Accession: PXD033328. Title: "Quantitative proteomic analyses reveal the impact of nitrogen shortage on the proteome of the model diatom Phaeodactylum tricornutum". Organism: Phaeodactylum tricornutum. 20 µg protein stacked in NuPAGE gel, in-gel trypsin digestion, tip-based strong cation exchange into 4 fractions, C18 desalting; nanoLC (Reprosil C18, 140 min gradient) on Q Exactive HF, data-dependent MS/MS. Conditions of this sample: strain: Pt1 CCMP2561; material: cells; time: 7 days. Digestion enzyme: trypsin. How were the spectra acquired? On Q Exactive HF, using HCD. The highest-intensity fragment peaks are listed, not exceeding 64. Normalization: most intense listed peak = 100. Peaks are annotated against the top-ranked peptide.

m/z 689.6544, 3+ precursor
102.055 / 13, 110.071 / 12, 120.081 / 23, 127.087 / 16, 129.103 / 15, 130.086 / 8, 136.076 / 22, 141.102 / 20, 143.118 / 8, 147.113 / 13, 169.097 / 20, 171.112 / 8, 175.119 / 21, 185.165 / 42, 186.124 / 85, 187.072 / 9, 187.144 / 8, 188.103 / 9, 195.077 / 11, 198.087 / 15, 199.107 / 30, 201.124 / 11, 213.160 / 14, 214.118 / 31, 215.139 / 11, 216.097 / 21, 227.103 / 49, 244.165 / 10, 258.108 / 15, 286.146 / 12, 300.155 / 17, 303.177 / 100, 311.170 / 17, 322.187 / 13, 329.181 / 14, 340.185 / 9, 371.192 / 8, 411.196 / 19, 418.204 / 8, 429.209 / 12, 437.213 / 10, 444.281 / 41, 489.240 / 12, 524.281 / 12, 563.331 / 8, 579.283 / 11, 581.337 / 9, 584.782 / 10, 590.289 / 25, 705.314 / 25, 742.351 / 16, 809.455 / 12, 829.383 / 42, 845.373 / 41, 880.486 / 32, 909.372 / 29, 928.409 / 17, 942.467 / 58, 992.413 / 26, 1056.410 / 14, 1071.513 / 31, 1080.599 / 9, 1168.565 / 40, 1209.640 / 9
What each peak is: y1 (175.119); y2 (303.177); y3 (418.204); y4 (489.240); y5 (590.289); y6 (705.314); y8 (909.372); y9 (1056.410); b2 (214.118); b4 (429.209); y8-CH4SO (845.373); y9-CH4SO (992.413); b4-H2O (411.196); b5-H2O (524.281); a2 (186.124); int(ADA) (258.108); int(LAD) (300.155); int(NTI-H2O) (311.170); int(NTI) (329.181); int(LADA) (371.192)
Likeliest peptide: NVNTILADAVM(+15.99)GM(+15.99)DTADQR, 99%
Calculated monoisotopic mass: 2065.9409 Da
Precursor error: +0.2 ppm
Intensity explained: 40%
Cleavages seen: 10 of 18
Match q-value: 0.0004
Residues whose order the peaks leave open: N1-V2, N3-T4, I5-V10, G12-M13